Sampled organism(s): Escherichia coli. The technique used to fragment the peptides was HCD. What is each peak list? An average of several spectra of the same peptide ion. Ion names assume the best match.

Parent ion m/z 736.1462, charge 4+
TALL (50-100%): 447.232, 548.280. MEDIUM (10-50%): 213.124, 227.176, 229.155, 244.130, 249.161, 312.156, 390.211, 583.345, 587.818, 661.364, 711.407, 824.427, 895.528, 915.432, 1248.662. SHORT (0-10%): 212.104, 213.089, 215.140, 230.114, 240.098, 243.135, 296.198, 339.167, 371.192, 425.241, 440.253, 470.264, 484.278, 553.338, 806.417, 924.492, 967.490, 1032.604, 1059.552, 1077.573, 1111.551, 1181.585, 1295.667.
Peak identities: 390.21 is y4; 447.23 is y5 +G; 548.28 is y6 +T; 661.36 is y7 +L; 824.43 is y8 +Y; 1248.66 is y12; 967.49 is y18(2+); 227.18 is b2 +IL; 484.28 is b4 +EQ; 583.35 is b5 +V; 711.41 is b6 +Q; 895.53 is b8 +LA; 806.42 is y8-18; 213.09 is int PD; 215.14 is int LT; 243.14 is int LE; 312.16 is int PDV; 371.19 is int LEQ; 425.24 is int PDVI; 440.25 is int KPDV; 470.26 is int LEQV
Possible peptides:
- ILEQVQLALDNAQEKPDVIYLTGGSAR (good, 90%)
Elemental formula: C129H213N35O43 | From protein: Uncharacterized chaperone protein YegD (yegD, P36928) | Protein positions: 385-411